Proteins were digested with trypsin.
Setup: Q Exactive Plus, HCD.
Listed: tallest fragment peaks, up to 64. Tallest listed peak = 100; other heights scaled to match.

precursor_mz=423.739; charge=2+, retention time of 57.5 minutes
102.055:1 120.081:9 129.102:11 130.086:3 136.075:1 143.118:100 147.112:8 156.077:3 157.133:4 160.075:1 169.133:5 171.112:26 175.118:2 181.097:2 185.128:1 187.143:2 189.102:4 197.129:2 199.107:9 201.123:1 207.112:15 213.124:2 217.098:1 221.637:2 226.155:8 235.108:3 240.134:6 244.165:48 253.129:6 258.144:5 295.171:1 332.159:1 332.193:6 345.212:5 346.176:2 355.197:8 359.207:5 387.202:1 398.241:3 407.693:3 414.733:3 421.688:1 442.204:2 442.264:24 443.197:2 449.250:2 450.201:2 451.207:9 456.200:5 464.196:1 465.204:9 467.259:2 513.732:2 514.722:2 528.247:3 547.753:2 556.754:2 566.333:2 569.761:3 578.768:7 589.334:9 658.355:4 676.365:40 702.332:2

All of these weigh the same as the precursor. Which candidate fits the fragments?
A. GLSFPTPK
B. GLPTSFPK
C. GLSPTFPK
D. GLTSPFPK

Chosen: A (GLSFPTPK).

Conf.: 99%
Labelled peaks: 147.112 is y1, 244.165 is y2, 345.212 is y3, 442.264 is y4, 221.637 is y4^2+, 589.334 is y5, 295.171 is y5^2+, 676.365 is y6, 171.112 is b2, 258.144 is b3, 129.102 is y1-H2O, 130.086 is y1-NH3, 226.155 is y2-H2O, 213.124 is y4-NH3^2+, 658.355 is y6-H2O, 240.134 is b3-H2O, 387.202 is b4-H2O, 143.118 is a2, 414.733 is parent-H2O^2+, 181.097 is int(PT-H2O), 199.107 is int(PT), 201.123 is int(LS), 207.112 is int(SF-CO), 217.098 is int(SF-H2O), 235.108 is int(SF), 332.159 is int(SFP), 346.176 is int(FPT), 120.081 is imm F